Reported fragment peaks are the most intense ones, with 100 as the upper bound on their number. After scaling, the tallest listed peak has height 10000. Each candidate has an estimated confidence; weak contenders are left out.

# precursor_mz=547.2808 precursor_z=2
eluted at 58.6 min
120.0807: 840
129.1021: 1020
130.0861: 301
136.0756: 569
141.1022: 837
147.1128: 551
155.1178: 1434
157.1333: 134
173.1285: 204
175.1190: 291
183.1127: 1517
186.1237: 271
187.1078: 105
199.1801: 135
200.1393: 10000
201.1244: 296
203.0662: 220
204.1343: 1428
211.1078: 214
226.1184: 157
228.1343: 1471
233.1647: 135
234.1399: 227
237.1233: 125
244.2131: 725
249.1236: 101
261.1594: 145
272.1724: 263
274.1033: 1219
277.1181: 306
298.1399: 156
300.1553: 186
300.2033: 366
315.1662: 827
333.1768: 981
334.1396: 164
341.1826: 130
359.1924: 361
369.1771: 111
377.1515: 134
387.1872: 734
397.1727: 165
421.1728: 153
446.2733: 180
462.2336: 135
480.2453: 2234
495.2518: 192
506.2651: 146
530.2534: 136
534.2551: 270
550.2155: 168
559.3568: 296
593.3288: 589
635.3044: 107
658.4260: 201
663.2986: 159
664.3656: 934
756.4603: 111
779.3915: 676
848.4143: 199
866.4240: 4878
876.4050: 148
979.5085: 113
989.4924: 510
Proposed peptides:
  NISDAIFEGK 0.99
Calculated monoisotopic mass: 1092.5451 Da
Precursor mass error: +1.7 ppm
Bond coverage: 9 of 9
Protein match: PPi-type phosphoenolpyruvate carboxykinase 1 (PEPCK1, C4LY96)
Taxon: Entamoeba histolytica
Order not fixed by the main ion series: none
Labelled peaks: 120.0807 (F immonium), 129.1021 (y1-H2O), 130.0861 (y1-NH3), 147.1128 (y1), 173.1285 (internal IS-CO), 183.1127 (internal IS-H2O), 186.1237 (y2-H2O), 187.1078 (y2-NH3), 200.1393 (a2), 201.1244 (internal IS), 203.0662 (internal SD), 204.1343 (y2), 211.1078 (b2-NH3), 228.1343 (b2), 233.1647 (internal IF-CO), 249.1236 (internal FE-CO), 261.1594 (internal IF), 274.1033 (internal SDA), 277.1181 (internal FE), 298.1399 (b3-NH3), 300.1553 (internal DAI), 315.1662 (b3), 333.1768 (y3), 334.1396 (internal FEG), 387.1872 (internal ISDA), 462.2336 (y4-H2O), 480.2453 (y4), 593.3288 (y5), 664.3656 (y6), 779.3915 (y7), 848.4143 (y8-H2O), 866.4240 (y8), 979.5085 (y9)

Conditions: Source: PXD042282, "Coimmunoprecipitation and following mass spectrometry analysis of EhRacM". Derived from Entamoeba histolytica HM-1:IMSS. The sample: strain: HM-1:IMSS; material: trophozoites; genotype: HA-EhRacM overexpression; treatment: DSP crosslinking; medium: BIS medium; extract: anti-HA co-immunoprecipitation eluate. The protease here was trypsin. Instrument = Orbitrap Fusion Lumos.